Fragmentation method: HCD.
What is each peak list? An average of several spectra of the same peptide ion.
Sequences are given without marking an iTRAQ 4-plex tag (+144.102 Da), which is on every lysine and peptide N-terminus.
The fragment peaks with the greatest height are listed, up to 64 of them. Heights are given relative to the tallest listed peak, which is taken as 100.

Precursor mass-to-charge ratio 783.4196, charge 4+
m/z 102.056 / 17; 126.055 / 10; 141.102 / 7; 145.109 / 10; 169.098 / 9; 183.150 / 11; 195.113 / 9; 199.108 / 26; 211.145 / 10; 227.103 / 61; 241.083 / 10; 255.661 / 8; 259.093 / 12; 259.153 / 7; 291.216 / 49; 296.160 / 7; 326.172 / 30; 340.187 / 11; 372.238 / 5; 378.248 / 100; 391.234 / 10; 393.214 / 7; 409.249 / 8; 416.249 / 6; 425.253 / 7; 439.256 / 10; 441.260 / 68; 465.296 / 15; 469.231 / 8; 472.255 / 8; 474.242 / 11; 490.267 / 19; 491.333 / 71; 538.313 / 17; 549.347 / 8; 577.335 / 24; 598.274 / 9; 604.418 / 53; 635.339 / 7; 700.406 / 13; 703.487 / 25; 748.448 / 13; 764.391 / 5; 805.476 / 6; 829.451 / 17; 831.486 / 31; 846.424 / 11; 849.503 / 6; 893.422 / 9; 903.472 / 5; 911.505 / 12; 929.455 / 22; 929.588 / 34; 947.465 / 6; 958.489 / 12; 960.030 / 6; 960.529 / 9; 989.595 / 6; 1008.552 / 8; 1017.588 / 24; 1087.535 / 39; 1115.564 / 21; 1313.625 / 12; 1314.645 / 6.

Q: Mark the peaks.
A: {"291.216": "y1 +K", "378.248": "y2 +S", "491.333": "y3 +L", "604.418": "y4 +L", "703.487": "y5 +V", "929.588": "y7 +PE", "465.296": "y7++", "911.505": "y15++", "960.030": "y16++ +P", "1008.552": "y17++ +P", "259.153": "b1 +N", "372.238": "b2 +L", "846.424": "b6", "1115.564": "b9 +TPA", "441.260": "b3-H3PO4", "538.313": "b4-H3PO4", "748.448": "b6-H3PO4", "849.503": "b7-H3PO4", "1017.588": "b9-H3PO4", "141.102": "internal PA-CO", "169.098": "internal PA", "183.150": "internal PL-CO", "195.113": "internal PP", "199.108": "internal TP", "211.145": "internal PL", "227.103": "internal EP", "241.083": "internal EE-H2O", "259.093": "internal EE", "296.160": "internal PPT", "326.172": "internal PEV", "340.187": "internal PLE", "393.214": "internal PPPT", "409.249": "internal PPLT", "439.256": "internal PEVL", "469.231": "internal PLEE", "490.267": "internal PPPPT", "577.335": "internal PPLTPA", "598.274": "internal PLEEE", "635.339": "internal PPTPLE", "102.056": "imm(E)", "145.109": "tag ion", "960.529": "y16++ M+1"}

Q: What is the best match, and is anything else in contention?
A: NLS[Phospho]PPLTPAPPPPTPLEEEPEVLLSK, 99%

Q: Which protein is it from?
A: Rho GTPase-activating protein 31 (Arhgap31, A6X8Z5), residues 763 to 788.

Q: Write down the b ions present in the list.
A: b1, b2, b6 and b9.